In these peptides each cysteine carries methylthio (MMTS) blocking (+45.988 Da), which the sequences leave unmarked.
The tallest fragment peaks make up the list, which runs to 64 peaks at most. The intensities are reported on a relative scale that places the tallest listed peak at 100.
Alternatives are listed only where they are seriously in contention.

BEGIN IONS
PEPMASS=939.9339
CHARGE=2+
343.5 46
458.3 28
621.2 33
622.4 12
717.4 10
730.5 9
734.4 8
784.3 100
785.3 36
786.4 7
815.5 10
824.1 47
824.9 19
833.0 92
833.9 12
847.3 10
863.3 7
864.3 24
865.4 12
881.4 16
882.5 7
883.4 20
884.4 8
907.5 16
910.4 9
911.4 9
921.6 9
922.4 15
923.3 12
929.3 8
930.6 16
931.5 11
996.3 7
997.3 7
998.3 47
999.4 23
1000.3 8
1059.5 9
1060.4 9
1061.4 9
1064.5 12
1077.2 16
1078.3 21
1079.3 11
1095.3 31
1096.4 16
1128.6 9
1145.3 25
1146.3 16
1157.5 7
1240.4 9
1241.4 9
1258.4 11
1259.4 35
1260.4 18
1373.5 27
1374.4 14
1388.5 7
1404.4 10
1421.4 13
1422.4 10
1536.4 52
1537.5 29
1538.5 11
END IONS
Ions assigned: [(458.3, "y4"), (621.2, "y5 +Y"), (784.3, "y6 +Y"), (883.4, "y7 +V"), (998.3, "y8 +D"), (1145.3, "y9 +F"), (1259.4, "y10 +N"), (1373.5, "y11 +N"), (833.0, "y13^2 +QY"), (734.4, "b6"), (881.4, "b7 +F"), (996.3, "b8 +D"), (1095.3, "b9 +V"), (1258.4, "b10 +Y"), (1421.4, "b11 +Y"), (717.4, "b6-NH3"), (863.3, "b7-H2O"), (864.3, "b7-NH3"), (1078.3, "b9-NH3"), (1240.4, "b10-H2O"), (1404.4, "b11-NH3"), (1241.4, "b10-NH3 or y10-H2O"), (1536.4, "y12 or b12"), (622.4, "y5 M+1"), (785.3, "y6 M+1"), (865.4, "b7-NH3 M+1"), (882.5, "b7 M+1"), (884.4, "y7 M+1"), (999.4, "y8 M+1"), (1079.3, "b9-NH3 M+1"), (1096.4, "b9 M+1"), (1146.3, "y9 M+1"), (1260.4, "y10 M+1"), (1374.4, "y11 M+1"), (1422.4, "b11 M+1")]
Leading candidate: TIQYNNFDVYYDPAR, secure, 99%
Mods: none; Calculated monoisotopic mass: 1877.8584 Da; Intensity explained: 67%; Bonds covered: 9 of 14; Observed mass: 1877.853 Da; Residues whose order the peaks leave open: T1-I2, Q3-Y4, D12-R15

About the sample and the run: Sampled organism(s): Bemisia tabaci. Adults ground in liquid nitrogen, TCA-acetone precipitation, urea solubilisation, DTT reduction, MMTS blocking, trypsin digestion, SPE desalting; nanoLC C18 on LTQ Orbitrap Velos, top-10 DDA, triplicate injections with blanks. Digestion of the proteins employed trypsin. The experiment used LTQ Orbitrap Velos as its mass spectrometer. Fragment tolerance: 0.5 m/z.